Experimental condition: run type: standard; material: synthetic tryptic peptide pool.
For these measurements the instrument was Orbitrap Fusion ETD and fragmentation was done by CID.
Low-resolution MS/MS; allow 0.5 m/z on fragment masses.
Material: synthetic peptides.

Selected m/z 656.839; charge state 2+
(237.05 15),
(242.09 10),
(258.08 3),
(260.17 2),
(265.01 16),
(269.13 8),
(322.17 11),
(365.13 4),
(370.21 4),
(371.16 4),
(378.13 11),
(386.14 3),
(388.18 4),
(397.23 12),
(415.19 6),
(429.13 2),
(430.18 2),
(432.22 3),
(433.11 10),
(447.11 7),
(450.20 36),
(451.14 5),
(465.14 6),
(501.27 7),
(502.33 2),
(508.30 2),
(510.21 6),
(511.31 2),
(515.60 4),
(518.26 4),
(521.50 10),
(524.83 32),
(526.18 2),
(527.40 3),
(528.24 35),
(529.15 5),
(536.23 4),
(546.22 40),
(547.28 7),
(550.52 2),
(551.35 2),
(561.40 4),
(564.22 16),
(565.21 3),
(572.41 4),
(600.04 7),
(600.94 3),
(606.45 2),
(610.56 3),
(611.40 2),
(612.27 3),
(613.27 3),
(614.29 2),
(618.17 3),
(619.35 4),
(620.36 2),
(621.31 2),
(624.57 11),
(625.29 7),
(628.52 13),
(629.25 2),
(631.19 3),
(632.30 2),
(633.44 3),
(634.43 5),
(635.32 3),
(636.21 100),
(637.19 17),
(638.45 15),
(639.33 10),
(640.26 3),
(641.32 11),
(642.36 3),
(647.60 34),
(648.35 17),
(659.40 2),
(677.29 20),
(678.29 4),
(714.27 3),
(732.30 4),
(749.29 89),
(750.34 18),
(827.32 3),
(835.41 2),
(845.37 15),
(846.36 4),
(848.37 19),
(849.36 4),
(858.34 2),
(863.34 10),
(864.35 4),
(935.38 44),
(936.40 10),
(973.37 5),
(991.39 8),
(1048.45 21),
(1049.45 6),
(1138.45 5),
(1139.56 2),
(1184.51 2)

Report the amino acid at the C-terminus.
Residue: arginine (R).

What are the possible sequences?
{"TYLSVLWQM[+15.9949]R": "high, 99%"}

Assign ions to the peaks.
322.17 y2
450.20 y3
636.21 y4
749.29 y5
848.37 y6
935.38 y7
1048.45 y8
524.83 y8 2+
265.01 b2
378.13 b3
465.14 b4
564.22 b5
677.29 b6
863.34 b7
991.39 b8
1138.45 b9
433.11 y3-NH3
618.17 y4-H2O
732.30 y5-NH3
447.11 b4-H2O
546.22 b5-H2O
845.37 b7-H2O
973.37 b8-H2O
237.05 a2
536.23 a5
647.60 precursor-H2O 2+
451.14 y3 isotope
547.28 b5-H2O isotope
565.21 b5 isotope
637.19 y4 isotope
678.29 b6 isotope
750.34 y5 isotope
846.36 b7-H2O isotope
849.36 y6 isotope
864.35 b7 isotope
936.40 y7 isotope
1049.45 y8 isotope
1139.56 b9 isotope